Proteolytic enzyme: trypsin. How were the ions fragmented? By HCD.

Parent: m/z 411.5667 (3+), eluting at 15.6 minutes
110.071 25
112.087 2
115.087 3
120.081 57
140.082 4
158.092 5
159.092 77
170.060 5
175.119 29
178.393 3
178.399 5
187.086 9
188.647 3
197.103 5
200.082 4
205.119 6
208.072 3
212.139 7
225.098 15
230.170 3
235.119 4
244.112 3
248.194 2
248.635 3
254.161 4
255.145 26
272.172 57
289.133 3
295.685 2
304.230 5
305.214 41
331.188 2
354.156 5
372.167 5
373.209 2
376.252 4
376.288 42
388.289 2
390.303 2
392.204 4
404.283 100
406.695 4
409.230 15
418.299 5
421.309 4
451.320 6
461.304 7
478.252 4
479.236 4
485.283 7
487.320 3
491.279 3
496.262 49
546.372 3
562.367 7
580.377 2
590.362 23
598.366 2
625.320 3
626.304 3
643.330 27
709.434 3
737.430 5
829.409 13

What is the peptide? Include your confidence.
[TMTpro]-VWFSHPR (99%)

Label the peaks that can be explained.
imm(H) = 110.071, imm(R-17) = 112.087, imm(F) = 120.081, y1-17 = 158.092, imm(W) = 159.092, y1 = 175.119, int SH-28 = 197.103, y3^2+ = 205.119, int SH = 225.098, int HP = 235.119, y4^2+ = 248.635, y2-18 = 254.161, y2-17 = 255.145, y2 = 272.172, whole tag = 305.214, int FSH-18 = 354.156, int FSH = 372.167, a1 = 376.288, y3-17 = 392.204, b1 = 404.283, y6-17^2+ = 406.695, y3 = 409.230, y4-18 = 478.252, y4-17 = 479.236, y4 = 496.262, a2 = 562.367, b2 = 590.362, y5-18 = 625.320, y5-17 = 626.304, y5 = 643.330, a3 = 709.434, b3 = 737.430, y6 = 829.409

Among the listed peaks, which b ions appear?
b1, b2 and b3.

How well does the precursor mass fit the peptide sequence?
-0.3 ppm, based on a calculated m/z of 411.5668.

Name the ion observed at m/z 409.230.
m/z 409.230 is y3: the last 3 residues (HPR), charge 1+.